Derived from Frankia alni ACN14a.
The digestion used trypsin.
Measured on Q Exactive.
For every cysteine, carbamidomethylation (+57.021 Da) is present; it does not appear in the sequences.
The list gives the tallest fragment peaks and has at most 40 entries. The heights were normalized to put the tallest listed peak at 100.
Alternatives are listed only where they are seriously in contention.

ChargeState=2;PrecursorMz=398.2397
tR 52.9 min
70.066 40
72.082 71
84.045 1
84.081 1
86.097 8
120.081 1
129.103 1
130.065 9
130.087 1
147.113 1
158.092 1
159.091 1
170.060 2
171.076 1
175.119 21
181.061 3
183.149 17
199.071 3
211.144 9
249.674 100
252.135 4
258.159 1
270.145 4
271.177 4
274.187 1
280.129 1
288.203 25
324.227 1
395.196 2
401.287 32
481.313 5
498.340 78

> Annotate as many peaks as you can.
175.12 y1, 288.20 y2, 401.29 y3, 498.34 y4, 249.67 y4^2, 199.07 b2, 395.20 b4, 158.09 y1-NH3, 271.18 y2-NH3, 481.31 y4-NH3, 181.06 b2-H2O, 280.13 b3-H2O, 84.05 a1, 171.08 a2, 270.15 a3, 183.15 internal PL-CO, 211.14 internal PL, 324.23 internal PLL, 70.07 immonium P, 72.08 immonium V, 86.10 immonium L/I

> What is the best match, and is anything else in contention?
[Gln->pyro-Glu]-QSVPLLR (99%)